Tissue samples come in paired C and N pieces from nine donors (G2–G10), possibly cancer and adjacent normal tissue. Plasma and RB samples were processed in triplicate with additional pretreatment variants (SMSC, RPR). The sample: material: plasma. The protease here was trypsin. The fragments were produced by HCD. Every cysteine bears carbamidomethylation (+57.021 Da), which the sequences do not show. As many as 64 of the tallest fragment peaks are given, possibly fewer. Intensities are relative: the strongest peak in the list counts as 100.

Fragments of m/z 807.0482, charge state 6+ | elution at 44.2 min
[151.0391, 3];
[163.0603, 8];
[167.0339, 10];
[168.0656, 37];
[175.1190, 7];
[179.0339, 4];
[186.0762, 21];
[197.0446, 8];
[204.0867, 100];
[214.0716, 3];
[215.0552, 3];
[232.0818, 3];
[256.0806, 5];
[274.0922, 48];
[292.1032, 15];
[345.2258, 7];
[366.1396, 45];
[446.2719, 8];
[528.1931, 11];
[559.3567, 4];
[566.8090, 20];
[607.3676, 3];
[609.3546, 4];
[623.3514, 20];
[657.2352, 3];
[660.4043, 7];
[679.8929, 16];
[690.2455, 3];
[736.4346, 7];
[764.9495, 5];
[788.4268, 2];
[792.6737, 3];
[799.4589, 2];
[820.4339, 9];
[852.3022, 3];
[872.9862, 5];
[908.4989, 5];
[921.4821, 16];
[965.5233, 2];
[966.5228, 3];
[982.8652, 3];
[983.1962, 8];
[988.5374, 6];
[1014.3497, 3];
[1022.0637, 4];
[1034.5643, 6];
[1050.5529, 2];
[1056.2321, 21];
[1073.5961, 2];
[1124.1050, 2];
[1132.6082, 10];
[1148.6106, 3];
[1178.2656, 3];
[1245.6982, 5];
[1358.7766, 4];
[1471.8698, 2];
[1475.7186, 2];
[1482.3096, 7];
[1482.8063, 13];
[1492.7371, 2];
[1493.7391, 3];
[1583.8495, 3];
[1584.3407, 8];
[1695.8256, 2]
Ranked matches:
1. LSLHRPALEDLLLGSEAN(+1872.65)LTCTLTGLR selected as M+1 (90%)
Modified residues: an N-glycan of composition HexNAc3Hex6NeuAc1 on N18; Elemental formula: C199H335N41O94S; Theoretical neutral mass: 4835.2415 Da; Cleavages seen: 16 of 26; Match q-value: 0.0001; Measured neutral mass: 4836.246 Da (M+1 peak); Stretches of unproven order: L1-R5, P6-D10, S15-E16, G25-L26
Ions assigned: oxonium HexNAc-2H2O (168.0656) | y1 (175.1190) | oxonium HexNAc-H2O (186.0762) | oxonium HexNAc (204.0867) | oxonium NeuAc-H2O (274.0922) | oxonium NeuAc (292.1032) | y3 (345.2258) | oxonium HexHexNAc (366.1396) | y4 (446.2719) | oxonium Hex2HexNAc (528.1931) | y5 (559.3567) | b10(2+) (566.8090) | b5 (607.3676) | b11(2+) (623.3514) | oxonium HexHexNAcNeuAc (657.2352) | y6 (660.4043) | b12(2+) (679.8929) | b13(2+) (736.4346) | b14(2+) (764.9495) | b15-18(2+) (799.4589) | y7 (820.4339) | b16(2+) (872.9862) | b17(2+) (908.4989) | y8 (921.4821) | b18(2+) (965.5233) | Y0(3+) (988.5374) | b19(2+) (1022.0637) | y9 (1034.5643) | Y1(3+) (1056.2321) | b10 (1132.6082) | y10 (1148.6106) | b11 (1245.6982) | b12 (1358.7766) | b13 (1471.8698) | y14-17 (1475.7186) | Y0(2+) (1482.3096) | Y0(2+) iso1 (1482.8063) | y14 (1492.7371) | y14 iso1 (1493.7391) | Y1(2+) (1583.8495) | Y1(2+) iso1 (1584.3407)